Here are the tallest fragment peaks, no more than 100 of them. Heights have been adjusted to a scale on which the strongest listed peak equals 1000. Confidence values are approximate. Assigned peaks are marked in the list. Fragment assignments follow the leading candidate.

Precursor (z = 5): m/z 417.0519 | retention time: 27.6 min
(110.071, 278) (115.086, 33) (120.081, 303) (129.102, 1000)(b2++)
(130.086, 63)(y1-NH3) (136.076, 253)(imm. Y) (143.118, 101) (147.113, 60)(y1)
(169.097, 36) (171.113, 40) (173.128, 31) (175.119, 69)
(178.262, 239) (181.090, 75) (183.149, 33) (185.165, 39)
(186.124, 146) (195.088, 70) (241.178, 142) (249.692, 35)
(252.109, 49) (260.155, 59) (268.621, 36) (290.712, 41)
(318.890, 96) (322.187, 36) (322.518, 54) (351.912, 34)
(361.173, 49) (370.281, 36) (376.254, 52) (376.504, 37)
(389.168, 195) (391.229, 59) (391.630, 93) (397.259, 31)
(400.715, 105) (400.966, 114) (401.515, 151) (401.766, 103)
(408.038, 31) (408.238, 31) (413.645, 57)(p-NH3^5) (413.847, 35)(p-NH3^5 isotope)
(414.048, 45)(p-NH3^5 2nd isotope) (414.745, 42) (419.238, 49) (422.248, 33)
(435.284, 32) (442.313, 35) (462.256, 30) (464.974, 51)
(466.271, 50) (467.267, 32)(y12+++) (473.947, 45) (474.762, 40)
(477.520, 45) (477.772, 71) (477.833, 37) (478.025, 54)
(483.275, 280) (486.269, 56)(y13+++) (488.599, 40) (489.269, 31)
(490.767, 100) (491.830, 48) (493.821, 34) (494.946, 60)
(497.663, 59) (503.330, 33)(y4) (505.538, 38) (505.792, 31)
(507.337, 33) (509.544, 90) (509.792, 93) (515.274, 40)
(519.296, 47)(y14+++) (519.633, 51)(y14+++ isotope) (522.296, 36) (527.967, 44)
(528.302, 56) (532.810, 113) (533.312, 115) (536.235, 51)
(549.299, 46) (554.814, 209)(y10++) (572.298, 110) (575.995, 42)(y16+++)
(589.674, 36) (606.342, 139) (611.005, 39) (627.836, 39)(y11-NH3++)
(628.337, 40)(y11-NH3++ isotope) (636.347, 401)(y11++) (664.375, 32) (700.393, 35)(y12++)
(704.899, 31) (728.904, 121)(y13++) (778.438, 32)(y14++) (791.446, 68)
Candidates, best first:
1) KKVGIVGKYGTRYGASLRK - high
Molecular formula: C94H161N29O24 | Calculated mass: 2080.2269 Da | Mass error: -1.8 ppm | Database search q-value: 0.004 | Residues the ladder does not order: G4-I5, G10-A15, S16-R18
Likely interfering peptide: HGGHFVHM(+15.99)RGLPFR (4+, m/z 416.71): 175.119 = y1, 195.088 = b2, 252.109 = b3, 322.187 = y2, 389.168 = b4, 419.238 = y3, 536.235 = b5

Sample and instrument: Species sampled: Homo sapiens. Sample details: material: brain tumor tissue; clinical group: medulloblastoma; extract: HLA class II immunoprecipitation (Tü39 and L243). The peptides were measured without protease digestion. The fragmentation method was HCD, and the measurements were made on Orbitrap Fusion Lumos.